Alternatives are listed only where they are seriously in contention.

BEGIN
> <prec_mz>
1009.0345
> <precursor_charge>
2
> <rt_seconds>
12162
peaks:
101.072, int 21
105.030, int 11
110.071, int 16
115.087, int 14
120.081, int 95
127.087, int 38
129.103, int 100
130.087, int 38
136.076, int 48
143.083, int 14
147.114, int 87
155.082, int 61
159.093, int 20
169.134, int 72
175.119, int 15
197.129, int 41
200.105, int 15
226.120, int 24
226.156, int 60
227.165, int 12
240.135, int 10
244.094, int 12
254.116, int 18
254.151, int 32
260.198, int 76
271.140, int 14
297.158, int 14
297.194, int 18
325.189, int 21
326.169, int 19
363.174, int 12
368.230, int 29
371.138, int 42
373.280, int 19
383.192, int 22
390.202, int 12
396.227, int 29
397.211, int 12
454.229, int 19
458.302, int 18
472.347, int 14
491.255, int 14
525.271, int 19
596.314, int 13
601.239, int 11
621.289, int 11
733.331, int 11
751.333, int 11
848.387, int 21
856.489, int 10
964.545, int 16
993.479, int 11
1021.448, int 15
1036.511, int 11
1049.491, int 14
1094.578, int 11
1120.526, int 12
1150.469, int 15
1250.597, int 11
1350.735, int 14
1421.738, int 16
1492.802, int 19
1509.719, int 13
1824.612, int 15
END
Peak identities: y1 at 147.114, y2 at 260.198, y3 at 373.280, y4 at 472.347, y8 at 964.545, y11 at 1350.735, y12 at 1421.738, y13 at 1492.802, b2 at 143.083, b3 at 200.105, b4 at 297.158, b5 at 396.227, b6 at 525.271, b7 at 596.314, y1-H2O at 129.103, y1-NH3 at 130.087, b11-NH3 at 1036.511, a2 at 115.087, a5 at 368.230, internal-AGP at 226.120, internal-GPV at 254.151, internal-AGPV at 325.189, internal-PVEA at 397.211, Imm-F at 120.081
First choice: AAGPVEAAEEKTEFDVILK 99%
Modifications: none | Theoretical neutral mass: 2016.0415 Da | Precursor mass error: +6.4 ppm | Backbone bonds with an ion: 12 of 18 | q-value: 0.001 | Neutral mass: 2016.054 Da | Cleavage: one end was not made by the enzyme | Order taken from the database: E9-K11, T12-D15

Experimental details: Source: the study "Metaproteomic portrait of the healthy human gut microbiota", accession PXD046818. Sample details: organism: human gut metagenome; material: feces; clinical group: healthy. Protease for the digest: trypsin. Acquired on orbitrap with HCD.